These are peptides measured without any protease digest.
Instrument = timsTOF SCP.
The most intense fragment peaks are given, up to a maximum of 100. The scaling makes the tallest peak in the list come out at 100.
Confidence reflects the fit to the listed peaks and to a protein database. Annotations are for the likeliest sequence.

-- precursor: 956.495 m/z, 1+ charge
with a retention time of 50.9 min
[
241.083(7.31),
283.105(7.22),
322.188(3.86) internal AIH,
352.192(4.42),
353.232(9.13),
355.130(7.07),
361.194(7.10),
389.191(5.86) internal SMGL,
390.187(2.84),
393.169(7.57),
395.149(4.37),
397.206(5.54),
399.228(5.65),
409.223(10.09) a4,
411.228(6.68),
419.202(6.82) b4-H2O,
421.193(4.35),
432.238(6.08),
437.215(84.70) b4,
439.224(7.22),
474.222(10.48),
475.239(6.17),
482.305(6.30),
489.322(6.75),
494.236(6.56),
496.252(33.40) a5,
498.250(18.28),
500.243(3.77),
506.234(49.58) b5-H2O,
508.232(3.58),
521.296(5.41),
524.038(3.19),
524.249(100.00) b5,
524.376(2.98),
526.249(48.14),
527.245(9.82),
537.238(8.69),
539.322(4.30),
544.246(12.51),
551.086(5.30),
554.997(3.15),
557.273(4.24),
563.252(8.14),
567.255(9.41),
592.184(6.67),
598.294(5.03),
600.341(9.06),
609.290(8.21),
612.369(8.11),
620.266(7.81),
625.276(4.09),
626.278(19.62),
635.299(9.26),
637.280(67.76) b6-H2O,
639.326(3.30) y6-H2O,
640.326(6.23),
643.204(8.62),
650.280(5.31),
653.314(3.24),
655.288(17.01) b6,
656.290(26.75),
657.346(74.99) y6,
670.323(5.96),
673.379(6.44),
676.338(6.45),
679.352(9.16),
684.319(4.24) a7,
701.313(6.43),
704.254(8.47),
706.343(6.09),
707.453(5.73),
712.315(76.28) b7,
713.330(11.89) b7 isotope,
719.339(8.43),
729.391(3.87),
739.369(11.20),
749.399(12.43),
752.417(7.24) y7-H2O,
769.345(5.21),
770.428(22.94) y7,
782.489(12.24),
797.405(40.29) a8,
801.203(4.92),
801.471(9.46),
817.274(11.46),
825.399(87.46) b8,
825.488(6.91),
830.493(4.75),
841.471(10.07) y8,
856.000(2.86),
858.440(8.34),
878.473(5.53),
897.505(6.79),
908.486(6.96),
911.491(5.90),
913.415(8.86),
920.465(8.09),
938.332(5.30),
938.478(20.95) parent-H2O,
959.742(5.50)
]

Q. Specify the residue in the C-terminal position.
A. Leucine or isoleucine, i.e. L/I.

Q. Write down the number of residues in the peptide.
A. Residue count: 9.

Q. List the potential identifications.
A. DAIHSMGLI (very strong)